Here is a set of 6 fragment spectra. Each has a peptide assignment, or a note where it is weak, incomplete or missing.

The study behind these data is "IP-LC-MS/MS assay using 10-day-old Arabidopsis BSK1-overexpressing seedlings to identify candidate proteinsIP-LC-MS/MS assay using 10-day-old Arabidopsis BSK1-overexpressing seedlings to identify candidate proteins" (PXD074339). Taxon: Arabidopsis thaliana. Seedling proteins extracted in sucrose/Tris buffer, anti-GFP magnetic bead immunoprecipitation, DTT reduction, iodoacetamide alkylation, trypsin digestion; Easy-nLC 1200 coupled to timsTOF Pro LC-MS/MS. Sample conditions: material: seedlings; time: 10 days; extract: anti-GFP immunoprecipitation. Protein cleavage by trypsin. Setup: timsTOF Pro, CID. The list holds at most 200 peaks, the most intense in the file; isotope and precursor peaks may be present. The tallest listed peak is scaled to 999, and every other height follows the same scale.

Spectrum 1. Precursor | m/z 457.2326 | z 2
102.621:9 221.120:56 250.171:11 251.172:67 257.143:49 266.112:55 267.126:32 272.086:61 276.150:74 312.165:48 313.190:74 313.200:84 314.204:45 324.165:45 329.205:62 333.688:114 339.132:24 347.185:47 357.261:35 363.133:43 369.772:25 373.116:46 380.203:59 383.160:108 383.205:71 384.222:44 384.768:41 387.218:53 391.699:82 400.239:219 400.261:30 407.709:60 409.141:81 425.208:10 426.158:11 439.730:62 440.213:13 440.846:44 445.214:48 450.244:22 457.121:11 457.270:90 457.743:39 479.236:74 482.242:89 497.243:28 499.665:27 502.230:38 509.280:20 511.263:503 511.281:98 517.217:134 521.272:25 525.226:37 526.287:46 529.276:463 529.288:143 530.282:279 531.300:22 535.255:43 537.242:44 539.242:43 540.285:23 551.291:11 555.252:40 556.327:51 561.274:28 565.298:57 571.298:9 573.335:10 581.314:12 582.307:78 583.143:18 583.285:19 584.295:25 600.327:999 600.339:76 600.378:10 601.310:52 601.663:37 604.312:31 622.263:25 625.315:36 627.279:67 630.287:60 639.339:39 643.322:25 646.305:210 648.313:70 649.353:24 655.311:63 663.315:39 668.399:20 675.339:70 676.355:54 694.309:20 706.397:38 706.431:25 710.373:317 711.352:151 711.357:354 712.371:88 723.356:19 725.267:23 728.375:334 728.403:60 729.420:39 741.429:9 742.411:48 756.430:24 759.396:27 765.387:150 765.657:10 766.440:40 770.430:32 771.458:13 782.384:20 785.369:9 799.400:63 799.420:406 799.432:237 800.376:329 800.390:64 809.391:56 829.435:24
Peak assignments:
535.255,y4
539.242,b4
663.315,y5
800.376,y6
Interpretation: LHQC(cam)VEK - fair, 75%
Precursor neutral mass: 912.451 Da

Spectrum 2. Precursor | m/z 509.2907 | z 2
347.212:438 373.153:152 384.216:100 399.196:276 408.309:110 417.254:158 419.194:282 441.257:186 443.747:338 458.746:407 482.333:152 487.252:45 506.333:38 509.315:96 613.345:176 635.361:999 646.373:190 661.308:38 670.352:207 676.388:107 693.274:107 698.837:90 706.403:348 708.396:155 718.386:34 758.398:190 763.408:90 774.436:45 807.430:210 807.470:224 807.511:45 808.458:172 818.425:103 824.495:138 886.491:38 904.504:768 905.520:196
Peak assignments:
443.747,y8-H2O^2+
635.361,y5
807.430,y7
886.491,y8-H2O
904.504,y8
Interpretation: IPTAELFAR - tentative, 55%
Precursor neutral mass: 1016.567 Da

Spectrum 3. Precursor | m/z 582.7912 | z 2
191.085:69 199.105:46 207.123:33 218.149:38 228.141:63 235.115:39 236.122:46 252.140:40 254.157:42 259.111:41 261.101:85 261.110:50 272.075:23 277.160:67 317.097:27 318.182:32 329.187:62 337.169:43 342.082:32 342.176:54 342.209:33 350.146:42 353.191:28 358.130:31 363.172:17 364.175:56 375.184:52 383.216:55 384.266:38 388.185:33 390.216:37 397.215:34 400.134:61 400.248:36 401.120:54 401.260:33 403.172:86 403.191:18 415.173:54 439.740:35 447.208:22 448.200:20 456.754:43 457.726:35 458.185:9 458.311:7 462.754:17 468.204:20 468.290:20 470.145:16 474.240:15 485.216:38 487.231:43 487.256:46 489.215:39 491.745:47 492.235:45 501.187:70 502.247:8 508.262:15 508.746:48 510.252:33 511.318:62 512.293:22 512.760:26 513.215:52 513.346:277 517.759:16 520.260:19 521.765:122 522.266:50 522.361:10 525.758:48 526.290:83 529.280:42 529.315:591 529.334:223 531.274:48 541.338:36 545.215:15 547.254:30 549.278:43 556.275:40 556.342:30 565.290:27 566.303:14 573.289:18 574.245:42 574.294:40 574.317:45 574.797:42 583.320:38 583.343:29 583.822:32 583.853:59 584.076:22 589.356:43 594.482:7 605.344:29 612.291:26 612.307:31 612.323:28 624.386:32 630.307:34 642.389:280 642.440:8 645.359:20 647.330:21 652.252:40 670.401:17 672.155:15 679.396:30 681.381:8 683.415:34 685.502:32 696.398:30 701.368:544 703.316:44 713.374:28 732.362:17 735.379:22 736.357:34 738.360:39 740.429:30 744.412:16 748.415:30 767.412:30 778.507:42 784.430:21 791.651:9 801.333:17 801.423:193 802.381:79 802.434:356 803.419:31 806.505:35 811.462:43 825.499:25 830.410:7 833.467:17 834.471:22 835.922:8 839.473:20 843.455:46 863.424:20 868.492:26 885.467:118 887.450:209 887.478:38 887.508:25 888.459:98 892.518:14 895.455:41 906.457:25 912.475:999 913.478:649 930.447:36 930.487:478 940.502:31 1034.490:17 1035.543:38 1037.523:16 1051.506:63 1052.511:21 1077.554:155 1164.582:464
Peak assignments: no ion series assigned
Interpretation: no peptide assigned
Precursor neutral mass: 1163.568 Da

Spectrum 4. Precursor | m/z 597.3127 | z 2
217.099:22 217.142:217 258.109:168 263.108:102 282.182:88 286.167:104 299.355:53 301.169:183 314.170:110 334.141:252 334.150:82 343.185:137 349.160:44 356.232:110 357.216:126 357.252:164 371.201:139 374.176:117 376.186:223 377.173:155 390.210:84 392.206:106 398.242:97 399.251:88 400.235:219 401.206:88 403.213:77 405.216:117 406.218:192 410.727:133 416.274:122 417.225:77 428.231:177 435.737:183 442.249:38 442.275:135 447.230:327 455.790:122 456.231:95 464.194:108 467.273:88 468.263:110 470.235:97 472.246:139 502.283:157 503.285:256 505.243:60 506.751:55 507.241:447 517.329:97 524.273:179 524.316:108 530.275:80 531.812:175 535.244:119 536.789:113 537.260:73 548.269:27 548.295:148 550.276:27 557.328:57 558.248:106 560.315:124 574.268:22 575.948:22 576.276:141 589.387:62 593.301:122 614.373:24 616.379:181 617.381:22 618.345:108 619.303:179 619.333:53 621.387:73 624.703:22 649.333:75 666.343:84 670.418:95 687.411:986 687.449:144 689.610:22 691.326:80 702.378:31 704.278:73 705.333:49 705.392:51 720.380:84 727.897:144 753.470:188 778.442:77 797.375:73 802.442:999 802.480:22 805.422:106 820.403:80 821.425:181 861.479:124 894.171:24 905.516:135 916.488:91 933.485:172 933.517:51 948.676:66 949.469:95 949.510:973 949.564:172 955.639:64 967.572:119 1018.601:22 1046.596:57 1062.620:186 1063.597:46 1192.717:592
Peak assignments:
217.142,a2
334.141,int. FDA
356.232,y3-H2O
357.216,y3-NH3
392.206,b3
447.230,int. IFDA
503.285,y4
507.241,b4
616.379,y5
617.381,y5 isotope
687.411,y6
802.442,y7
820.403,b7
949.510,y8
Interpretation: MIFDAIEQVK - fair, 80%
Precursor neutral mass: 1192.611 Da

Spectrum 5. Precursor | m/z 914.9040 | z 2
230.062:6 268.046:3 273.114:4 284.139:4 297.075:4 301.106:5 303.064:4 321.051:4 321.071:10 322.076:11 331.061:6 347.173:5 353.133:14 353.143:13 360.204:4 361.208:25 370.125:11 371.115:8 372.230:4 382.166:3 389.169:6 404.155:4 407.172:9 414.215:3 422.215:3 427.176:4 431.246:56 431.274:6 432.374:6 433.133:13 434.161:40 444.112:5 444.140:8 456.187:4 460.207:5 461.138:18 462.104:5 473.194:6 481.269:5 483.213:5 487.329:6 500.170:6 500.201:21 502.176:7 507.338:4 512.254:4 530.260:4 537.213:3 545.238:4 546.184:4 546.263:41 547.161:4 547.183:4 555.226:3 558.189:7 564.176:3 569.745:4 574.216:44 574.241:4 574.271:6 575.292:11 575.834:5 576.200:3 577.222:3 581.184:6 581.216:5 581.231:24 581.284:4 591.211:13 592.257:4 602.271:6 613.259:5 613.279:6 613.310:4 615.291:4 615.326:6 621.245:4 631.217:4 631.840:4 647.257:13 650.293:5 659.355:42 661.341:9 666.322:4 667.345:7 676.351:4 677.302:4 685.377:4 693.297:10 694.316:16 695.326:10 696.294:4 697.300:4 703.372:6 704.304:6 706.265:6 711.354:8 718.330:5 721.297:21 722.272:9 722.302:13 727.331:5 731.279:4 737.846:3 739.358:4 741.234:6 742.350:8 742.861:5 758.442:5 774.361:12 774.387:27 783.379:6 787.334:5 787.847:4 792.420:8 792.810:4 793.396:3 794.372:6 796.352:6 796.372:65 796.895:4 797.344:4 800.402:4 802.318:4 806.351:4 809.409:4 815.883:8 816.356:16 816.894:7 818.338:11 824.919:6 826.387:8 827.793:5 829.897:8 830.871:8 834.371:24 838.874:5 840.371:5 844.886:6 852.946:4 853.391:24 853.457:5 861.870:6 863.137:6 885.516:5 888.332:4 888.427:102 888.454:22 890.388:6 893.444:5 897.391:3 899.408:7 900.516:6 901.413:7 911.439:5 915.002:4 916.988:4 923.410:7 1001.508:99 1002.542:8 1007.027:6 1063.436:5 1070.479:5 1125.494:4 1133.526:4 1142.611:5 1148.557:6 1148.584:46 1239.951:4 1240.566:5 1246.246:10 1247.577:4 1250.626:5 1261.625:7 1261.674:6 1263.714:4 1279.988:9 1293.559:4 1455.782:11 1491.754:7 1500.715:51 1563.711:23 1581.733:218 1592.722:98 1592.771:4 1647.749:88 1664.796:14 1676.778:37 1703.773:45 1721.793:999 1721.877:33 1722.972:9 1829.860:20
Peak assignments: no ion series assigned
Interpretation: unidentified
Precursor neutral mass: 1827.793 Da

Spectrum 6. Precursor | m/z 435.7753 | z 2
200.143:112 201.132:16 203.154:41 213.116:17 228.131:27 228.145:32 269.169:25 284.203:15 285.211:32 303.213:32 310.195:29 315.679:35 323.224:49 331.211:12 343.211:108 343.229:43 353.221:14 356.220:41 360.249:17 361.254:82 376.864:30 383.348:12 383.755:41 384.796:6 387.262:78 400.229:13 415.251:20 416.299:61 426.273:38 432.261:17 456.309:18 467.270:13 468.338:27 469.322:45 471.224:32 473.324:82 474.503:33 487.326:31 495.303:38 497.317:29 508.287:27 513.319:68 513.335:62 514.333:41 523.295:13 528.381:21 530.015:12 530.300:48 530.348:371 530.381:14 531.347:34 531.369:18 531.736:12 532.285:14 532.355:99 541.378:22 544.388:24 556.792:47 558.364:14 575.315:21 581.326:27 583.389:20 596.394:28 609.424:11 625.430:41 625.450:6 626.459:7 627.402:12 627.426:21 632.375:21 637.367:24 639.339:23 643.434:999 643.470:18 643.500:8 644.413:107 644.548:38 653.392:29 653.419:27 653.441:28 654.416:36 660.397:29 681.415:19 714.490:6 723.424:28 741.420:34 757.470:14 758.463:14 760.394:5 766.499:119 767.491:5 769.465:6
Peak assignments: no ion series assigned
Interpretation: no confident match
Precursor neutral mass: 869.536 Da